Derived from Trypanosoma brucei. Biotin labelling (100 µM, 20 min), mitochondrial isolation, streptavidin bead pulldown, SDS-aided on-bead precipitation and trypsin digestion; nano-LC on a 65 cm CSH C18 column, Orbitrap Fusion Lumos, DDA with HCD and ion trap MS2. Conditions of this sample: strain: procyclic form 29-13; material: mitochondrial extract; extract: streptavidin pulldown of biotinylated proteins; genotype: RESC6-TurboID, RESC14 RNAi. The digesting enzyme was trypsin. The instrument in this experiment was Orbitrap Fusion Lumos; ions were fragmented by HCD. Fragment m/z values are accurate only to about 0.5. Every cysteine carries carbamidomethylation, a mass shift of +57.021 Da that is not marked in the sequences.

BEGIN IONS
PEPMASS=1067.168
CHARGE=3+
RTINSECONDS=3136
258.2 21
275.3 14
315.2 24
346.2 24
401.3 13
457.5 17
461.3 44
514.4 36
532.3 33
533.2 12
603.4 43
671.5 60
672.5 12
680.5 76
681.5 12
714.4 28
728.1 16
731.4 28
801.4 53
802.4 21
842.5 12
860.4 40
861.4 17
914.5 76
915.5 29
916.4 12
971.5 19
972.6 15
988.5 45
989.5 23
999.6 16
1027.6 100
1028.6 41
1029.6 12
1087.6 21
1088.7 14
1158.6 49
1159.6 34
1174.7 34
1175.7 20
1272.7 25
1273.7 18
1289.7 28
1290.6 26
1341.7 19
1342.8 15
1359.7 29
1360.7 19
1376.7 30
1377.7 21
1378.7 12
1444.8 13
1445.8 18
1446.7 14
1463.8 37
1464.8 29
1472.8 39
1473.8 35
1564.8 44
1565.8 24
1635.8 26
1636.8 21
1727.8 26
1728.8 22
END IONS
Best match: RAQNSEDILMNSLYTSSDSVQEQAADAQK
Estimated confidence: 0.99
Other possibilities: none found
Modifications: none
Calculated mass: 3198.4735 Da
Matched intensity: 88%
Protein: Acetyl-CoA carboxylase, putative (Tb08.10K10.720, Q57YR7)
Position in protein: 1337-1365
Precursor neutral mass: 3198.482 Da
Peak annotations:
m/z 258.2: y2-NH3
m/z 275.3: y2
m/z 346.2: y3
m/z 401.3: b7++
m/z 461.3: y4
m/z 514.4: b9++ or y5-H2O
m/z 532.3: y5
m/z 533.2: y5 iso1
m/z 603.4: y6
m/z 680.5: b12++
m/z 714.4: y7-NH3
m/z 731.4: y7
m/z 801.4: b7
m/z 802.4: b7 iso1
m/z 842.5: y8-H2O
m/z 860.4: y8
m/z 861.4: y8 iso1
m/z 914.5: b8
m/z 915.5: b8 iso1
m/z 971.5: y9-NH3
m/z 972.6: y9-NH3 iso1
m/z 988.5: y9
m/z 989.5: y9 iso1
m/z 1027.6: b9
m/z 1028.6: b9 iso1
m/z 1087.6: y10
m/z 1088.7: y10 iso1
m/z 1158.6: b10
m/z 1159.6: b10 iso1
m/z 1174.7: y11
m/z 1175.7: y11 iso1
m/z 1272.7: b11
m/z 1273.7: b11 iso1
m/z 1289.7: y12
m/z 1290.6: y12 iso1
m/z 1341.7: b12-H2O
m/z 1342.8: b12-H2O iso1
m/z 1359.7: b12
m/z 1360.7: b12 iso1
m/z 1376.7: y13
m/z 1377.7: y13 iso1
m/z 1444.8: a13
m/z 1463.8: y14
m/z 1464.8: y14 iso1
m/z 1472.8: b13
m/z 1473.8: b13 iso1
m/z 1564.8: y15
m/z 1565.8: y15 iso1
m/z 1635.8: b14
m/z 1636.8: b14 iso1
m/z 1727.8: y16
m/z 1728.8: y16 iso1